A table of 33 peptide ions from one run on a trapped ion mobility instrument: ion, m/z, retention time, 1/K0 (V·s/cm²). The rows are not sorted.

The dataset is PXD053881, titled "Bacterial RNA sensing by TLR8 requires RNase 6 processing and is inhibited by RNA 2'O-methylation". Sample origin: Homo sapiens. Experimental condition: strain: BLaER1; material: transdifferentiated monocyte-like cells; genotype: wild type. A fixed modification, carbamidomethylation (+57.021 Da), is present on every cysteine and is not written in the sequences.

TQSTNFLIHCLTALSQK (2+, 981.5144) RT 77.5 min; 1/K0 = 1.195
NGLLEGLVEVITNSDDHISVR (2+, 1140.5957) RT 91.7 min; 1/K0 = 1.340
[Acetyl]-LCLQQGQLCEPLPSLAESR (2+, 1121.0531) RT 80.4 min; 1/K0 = 1.221
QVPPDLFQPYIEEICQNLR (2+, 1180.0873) RT 91.4 min; 1/K0 = 1.260
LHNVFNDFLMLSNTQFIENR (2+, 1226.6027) RT 87.9 min; 1/K0 = 1.300
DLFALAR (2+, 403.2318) RT 63.6 min; 1/K0 = 0.756
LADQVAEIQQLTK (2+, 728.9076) RT 60.3 min; 1/K0 = 0.984
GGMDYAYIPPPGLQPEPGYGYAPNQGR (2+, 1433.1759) RT 75.5 min; 1/K0 = 1.355
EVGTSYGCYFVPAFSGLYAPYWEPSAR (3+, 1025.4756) RT 91.1 min; 1/K0 = 1.021
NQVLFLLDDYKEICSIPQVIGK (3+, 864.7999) RT 88.6 min; 1/K0 = 1.082
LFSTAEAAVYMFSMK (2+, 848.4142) RT 86.4 min; 1/K0 = 1.171
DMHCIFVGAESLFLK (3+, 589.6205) RT 87.6 min; 1/K0 = 0.865
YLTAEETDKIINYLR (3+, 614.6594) RT 74.1 min; 1/K0 = 0.885
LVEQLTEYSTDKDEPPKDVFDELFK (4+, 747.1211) RT 82.6 min; 1/K0 = 0.908
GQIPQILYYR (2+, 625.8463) RT 64.7 min; 1/K0 = 0.924
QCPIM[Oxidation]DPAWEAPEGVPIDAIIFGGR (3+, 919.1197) RT 92.6 min; 1/K0 = 0.986
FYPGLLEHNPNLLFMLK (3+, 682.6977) RT 86.4 min; 1/K0 = 0.875
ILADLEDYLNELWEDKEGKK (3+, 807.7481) RT 87.1 min; 1/K0 = 0.946
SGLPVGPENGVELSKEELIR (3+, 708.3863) RT 66.8 min; 1/K0 = 0.955
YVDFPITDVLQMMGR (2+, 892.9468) RT 93.7 min; 1/K0 = 1.094
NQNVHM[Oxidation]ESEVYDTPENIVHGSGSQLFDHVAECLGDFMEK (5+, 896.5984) RT 87.9 min; 1/K0 = 0.906
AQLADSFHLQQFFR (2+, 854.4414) RT 77.4 min; 1/K0 = 1.101
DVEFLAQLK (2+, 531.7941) RT 69.9 min; 1/K0 = 0.861
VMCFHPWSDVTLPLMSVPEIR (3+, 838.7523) RT 89.1 min; 1/K0 = 0.955
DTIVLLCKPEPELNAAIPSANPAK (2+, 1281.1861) RT 73.2 min; 1/K0 = 1.334
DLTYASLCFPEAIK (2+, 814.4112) RT 80.8 min; 1/K0 = 1.076
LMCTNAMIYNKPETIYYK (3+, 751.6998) RT 57.6 min; 1/K0 = 0.914
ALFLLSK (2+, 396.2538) RT 58.6 min; 1/K0 = 0.752
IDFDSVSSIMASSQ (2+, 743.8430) RT 83.6 min; 1/K0 = 1.001
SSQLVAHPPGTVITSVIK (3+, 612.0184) RT 59.0 min; 1/K0 = 0.814
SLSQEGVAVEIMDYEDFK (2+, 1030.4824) RT 82.2 min; 1/K0 = 1.153
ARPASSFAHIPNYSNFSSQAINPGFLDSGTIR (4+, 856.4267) RT 76.8 min; 1/K0 = 0.917
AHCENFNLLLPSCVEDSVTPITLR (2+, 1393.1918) RT 84.5 min; 1/K0 = 1.357